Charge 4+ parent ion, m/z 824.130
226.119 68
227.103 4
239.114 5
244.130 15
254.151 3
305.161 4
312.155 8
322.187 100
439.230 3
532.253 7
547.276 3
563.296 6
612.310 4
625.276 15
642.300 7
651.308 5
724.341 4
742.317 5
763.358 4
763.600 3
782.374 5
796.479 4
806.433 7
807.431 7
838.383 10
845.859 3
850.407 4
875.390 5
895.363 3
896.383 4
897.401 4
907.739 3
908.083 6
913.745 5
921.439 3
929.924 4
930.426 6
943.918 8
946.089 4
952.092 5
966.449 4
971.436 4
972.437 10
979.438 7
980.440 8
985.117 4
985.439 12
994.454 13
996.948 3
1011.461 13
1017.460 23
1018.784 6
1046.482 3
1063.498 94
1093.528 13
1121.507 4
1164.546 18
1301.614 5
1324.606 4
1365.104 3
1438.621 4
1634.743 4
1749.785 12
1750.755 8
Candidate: DKPVDGSRPTPADSSGYFDHTPQNVGMDFR, probability 90%
Formula: C141H209N41O49S
Intensity explained: 66%
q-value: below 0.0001
From protein: Glutamine synthetase family protein (OGH68_09860, A0ABY6I7N5)
Neutral mass: 3292.491 Da
Explained peaks:
mz,ion
226.119,b2-H2O
227.103,b2-NH3
239.114,internal-HT
244.130,b2
305.161,y2-NH3
312.155,internal-PVD
322.187,y2
439.230,internal-PQNV
532.253,y9²⁺
612.310,internal-PVDGSR
625.276,y5
642.300,y11-H2O²⁺
651.308,y11²⁺
724.341,y6
838.383,y7
913.745,y25³⁺
930.426,b18-H2O²⁺
952.092,y26³⁺
966.449,y8
979.438,y17²⁺
985.117,y27³⁺
996.948,b19²⁺
1017.460,y28³⁺
1046.482,y9-NH3
1063.498,y9
1164.546,y10
1301.614,y11

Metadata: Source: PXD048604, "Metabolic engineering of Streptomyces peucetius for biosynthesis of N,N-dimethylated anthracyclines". Sampled organism(s): Streptomyces peucetius subsp. caesius. Proteolysis was carried out with trypsin. Tandem mass spectra were obtained on Q Exactive HF by means of HCD fragmentation.